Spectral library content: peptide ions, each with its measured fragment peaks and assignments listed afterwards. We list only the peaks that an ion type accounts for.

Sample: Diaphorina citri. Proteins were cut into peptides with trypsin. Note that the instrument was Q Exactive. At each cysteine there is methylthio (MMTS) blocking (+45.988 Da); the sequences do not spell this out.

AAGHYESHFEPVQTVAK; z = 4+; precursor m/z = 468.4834
> 129.1021 : 44 [y1-H2O+]
> 130.0859 : 28 [y1-NH3+]
> 136.0754 : 10 [Imm-Y]
> 147.1124 : 35 [y1+]
> 195.0880 : 19 [internal GH]
> 201.1232 : 100 [y2-NH3+]
> 218.1502 : 36 [y2+]
> 337.1617 : 18 [b4+]
> 418.2666 : 28 [y4+]
> 427.1826 : 21 [b8++]
> 500.7182 : 24 [b9++]
> 565.2399 : 46 [b10++]
> 613.7636 : 24 [b11++]
> 614.2679 : 30 [b11++ iso1]
Confidence: 0.99

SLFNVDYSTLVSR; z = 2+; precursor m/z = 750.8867
> 120.0808 : 100 [Imm-F]
> 136.0755 : 25 [Imm-Y]
> 173.1283 : 79 [a2+]
> 175.1188 : 25 [y1+]
> 186.1231 : 12 [internal NV-CO]
> 201.1232 : 41 [b2+]
> 214.1192 : 6 [internal NV]
> 234.1232 : 9 [internal FN-CO]
> 262.1183 : 45 [internal FN]
> 262.1503 : 19 [y2+]
> 330.1801 : 5 [b3-H2O+]
> 348.1907 : 11 [b3+]
> 361.1855 : 10 [internal FNV]
> 361.2222 : 6 [y3+]
> 445.2107 : 7 [b4-NH3+]
> 462.2348 : 6 [b4+]
> 561.3004 : 10 [b5+]
> 575.3528 : 6 [y5+]
> 662.3834 : 28 [y6+]
> 825.4437 : 38 [y7+]
> 940.4727 : 77 [y8+]
> 1039.5417 : 25 [y9+]
> 1136.5597 : 5 [y10-NH3+]
> 1153.5836 : 25 [y10+]
Confidence: 0.99

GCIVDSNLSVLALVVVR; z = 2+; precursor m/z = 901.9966
> 175.1183 : 11 [y1+]
> 207.0255 : 13 [b2+]
> 284.1966 : 29 [internal VLA]
> 320.1096 : 58 [b3+]
> 373.2561 : 24 [y3+]
> 472.3260 : 15 [y4+]
> 585.4079 : 12 [y5+]
> 656.4452 : 27 [y6+]
> 769.5280 : 31 [y7+]
> 868.5946 : 22 [y8+]
> 955.6282 : 100 [y9+]
> 1068.7081 : 33 [y10+]
> 1182.7577 : 29 [y11+]
> 1269.7880 : 25 [y12+]
> 1384.8069 : 64 [y13+]
> 1483.8732 : 26 [y14+]
Confidence: 0.99

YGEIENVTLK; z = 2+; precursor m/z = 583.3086
> 84.0446 : 6 [Imm-E-H2O]
> 84.0812 : 7 [Imm-K-NH3]
> 86.0968 : 18 [Imm-L/I]
> 102.0553 : 12 [Imm-E]
> 129.1024 : 9 [y1-H2O+]
> 130.0864 : 7 [y1-NH3+]
> 136.0755 : 100 [Imm-Y]
> 147.1124 : 14 [y1+]
> 159.0760 : 2 [internal GE-CO]
> 187.0713 : 3 [internal GE]
> 193.0969 : 7 [a2+]
> 197.1284 : 6 [internal TL-H2O]
> 215.1391 : 8 [internal TL]
> 221.0911 : 23 [b2+]
> 300.1551 : 3 [internal GEI]
> 350.1343 : 11 [b3+]
> 361.2434 : 6 [y3+]
> 574.3525 : 5 [y5+]
> 703.3976 : 8 [y6+]
> 816.4846 : 5 [y7+]
> 1002.5485 : 9 [y9+]
Confidence: 0.99